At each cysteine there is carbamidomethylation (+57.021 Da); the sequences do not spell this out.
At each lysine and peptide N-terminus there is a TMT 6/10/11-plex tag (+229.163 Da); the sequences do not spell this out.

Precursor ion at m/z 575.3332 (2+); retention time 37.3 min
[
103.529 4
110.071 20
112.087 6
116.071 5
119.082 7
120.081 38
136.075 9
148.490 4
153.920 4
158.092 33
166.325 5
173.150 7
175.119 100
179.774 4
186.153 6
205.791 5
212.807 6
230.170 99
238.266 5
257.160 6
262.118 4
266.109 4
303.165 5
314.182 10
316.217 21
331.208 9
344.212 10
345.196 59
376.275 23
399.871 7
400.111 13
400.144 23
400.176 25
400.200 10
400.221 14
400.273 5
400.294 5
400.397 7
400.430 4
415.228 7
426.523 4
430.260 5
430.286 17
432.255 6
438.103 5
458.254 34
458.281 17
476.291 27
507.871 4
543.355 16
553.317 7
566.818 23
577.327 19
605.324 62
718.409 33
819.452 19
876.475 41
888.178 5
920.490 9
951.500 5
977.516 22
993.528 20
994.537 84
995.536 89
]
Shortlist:
1) NNFITGVR, 99%
Modified residues: only the fixed ones
Precursor error: +1.2 ppm
Share of listed intensity explained: 48%
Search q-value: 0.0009
Taxon: Rattus norvegicus
Observed mass: 1148.652 Da
Residues the ladder does not order: none
Peak assignments:
175.119,y_1
230.170,intact tag
605.324,b_3
876.475,b_6
120.081,Imm-F
458.254,b_2
718.409,b_4
158.092,y_1-NH3
566.818,prec-NH3++
316.217,a_1
819.452,b_5
577.327,a_3
314.182,y_3-NH3
344.212,b_1
331.208,y_3
415.228,y_4-NH3
112.087,Imm-R-NH3
257.160,y_2-NH3
432.255,y_4
430.260,a_2

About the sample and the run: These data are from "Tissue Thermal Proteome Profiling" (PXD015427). The biological source of the sample is Rattus norvegicus. Enzyme: trypsin. Mass spectrometer: Q Exactive. Fragmentation method: HCD.